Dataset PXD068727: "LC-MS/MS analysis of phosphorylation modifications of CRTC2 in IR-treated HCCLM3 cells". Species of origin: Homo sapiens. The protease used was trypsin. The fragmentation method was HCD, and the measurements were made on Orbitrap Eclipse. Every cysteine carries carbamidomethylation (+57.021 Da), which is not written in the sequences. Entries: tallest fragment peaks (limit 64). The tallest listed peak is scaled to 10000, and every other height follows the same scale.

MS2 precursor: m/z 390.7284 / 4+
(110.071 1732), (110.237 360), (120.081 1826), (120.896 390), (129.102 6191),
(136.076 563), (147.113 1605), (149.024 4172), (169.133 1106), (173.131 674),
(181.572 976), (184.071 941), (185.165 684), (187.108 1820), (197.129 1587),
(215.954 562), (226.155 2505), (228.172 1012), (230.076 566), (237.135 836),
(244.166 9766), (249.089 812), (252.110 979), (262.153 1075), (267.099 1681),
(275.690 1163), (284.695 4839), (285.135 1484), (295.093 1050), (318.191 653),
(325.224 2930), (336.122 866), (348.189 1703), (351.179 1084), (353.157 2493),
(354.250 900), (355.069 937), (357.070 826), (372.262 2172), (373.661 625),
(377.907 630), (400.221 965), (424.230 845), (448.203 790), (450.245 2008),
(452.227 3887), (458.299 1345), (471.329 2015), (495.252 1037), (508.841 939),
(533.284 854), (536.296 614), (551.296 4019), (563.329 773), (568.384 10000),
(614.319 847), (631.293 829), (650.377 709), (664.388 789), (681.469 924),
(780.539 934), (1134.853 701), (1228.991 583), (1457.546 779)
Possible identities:
1) NDVTNHVVLPVKPK (confidence 0.99)
Mods: none
Formula: C70H118N20O20
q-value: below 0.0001
Observed mass: 1558.884 Da
Peak assignments:
110.071: immonium H
129.102: y1-H2O
147.113: y1
226.155: y2-H2O
230.076: b2
244.166: y2
284.695: y5^2
325.224: internal-PVK
351.179: internal-NHV
353.157: internal-TNH
354.250: y3-H2O
372.262: y3
450.245: internal-NHVV
452.227: internal-VTNH
471.329: y4
508.841: y9^2
568.384: y5
681.469: y6
780.539: y7